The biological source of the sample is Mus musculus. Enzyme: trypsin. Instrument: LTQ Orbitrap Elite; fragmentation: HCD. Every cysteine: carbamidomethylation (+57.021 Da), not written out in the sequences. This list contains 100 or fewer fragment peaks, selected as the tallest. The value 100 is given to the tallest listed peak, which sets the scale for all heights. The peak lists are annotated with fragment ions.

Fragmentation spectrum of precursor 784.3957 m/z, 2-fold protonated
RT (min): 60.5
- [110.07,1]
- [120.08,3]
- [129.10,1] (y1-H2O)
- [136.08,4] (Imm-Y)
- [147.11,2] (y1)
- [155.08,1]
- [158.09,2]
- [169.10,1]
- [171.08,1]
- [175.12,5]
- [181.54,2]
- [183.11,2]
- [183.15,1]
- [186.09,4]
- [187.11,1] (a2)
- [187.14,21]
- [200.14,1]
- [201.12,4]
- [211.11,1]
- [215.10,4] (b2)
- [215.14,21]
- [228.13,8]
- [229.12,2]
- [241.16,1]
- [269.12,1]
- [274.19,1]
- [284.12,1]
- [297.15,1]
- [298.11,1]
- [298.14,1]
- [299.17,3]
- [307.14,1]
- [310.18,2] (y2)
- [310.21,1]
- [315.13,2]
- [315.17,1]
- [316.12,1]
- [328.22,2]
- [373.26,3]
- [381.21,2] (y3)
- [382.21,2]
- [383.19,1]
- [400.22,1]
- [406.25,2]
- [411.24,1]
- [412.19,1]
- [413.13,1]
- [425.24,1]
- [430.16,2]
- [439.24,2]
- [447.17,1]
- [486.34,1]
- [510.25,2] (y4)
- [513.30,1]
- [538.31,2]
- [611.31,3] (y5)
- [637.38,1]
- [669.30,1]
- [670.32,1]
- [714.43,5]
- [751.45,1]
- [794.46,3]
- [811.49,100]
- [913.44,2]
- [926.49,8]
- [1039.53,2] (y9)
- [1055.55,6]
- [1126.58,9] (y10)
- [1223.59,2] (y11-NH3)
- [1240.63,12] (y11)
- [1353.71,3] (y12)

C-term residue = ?
K (lysine).

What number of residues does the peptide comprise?
Residues: 14.

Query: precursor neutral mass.
Neutral mass = 2 × (m/z − 1.00728) = 1566.777 Da.

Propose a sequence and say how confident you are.
1) VDINSLDSLTEAYK | 99%

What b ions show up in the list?
b2.